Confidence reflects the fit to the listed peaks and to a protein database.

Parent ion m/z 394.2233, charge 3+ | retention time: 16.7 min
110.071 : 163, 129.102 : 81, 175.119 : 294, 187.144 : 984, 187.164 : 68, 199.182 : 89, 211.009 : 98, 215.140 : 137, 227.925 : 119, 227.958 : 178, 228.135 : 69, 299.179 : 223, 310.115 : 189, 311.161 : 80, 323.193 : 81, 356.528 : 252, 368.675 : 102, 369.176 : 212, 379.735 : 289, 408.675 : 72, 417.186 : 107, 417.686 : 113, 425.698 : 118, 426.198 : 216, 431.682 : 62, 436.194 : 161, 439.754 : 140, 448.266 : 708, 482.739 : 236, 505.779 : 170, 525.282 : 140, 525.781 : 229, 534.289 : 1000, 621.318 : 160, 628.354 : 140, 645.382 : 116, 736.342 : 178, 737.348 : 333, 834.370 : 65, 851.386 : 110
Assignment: IGDHLTNVRR (0.99)
Formula: C49H85N19O15; Theoretical neutral mass: 1179.6473 Da; Precursor error: +0.7 ppm; Cleavages seen: 6 of 9; Protein match: Ferritin (Ftl, E3VX58); Protein's organism: Heterocephalus glaber; Residues whose order the peaks leave open: T6-R9
Fragment ions: 110.07 -> Imm-H, 175.12 -> y1+, 187.14 -> int LT-CO, 215.14 -> int LT, 299.18 -> y7+++, 310.12 -> int GDH, 323.19 -> y5++, 356.53 -> y9+++, 379.74 -> y6++, 439.75 -> y7-NH3++, 448.27 -> y7++, 505.78 -> y8++, 525.28 -> y9-H2O++, 525.78 -> y9-NH3++, 534.29 -> y9++, 628.35 -> y5-NH3+, 645.38 -> y5+

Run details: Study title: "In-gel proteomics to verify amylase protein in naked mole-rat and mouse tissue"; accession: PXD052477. Organisms in this study: Mus musculus and Heterocephalus glaber. The sample: extract: in-gel tryptic digest. Proteins were subjected to digestion with trypsin. Spectra from Orbitrap Exploris 480, fragmentation method HCD.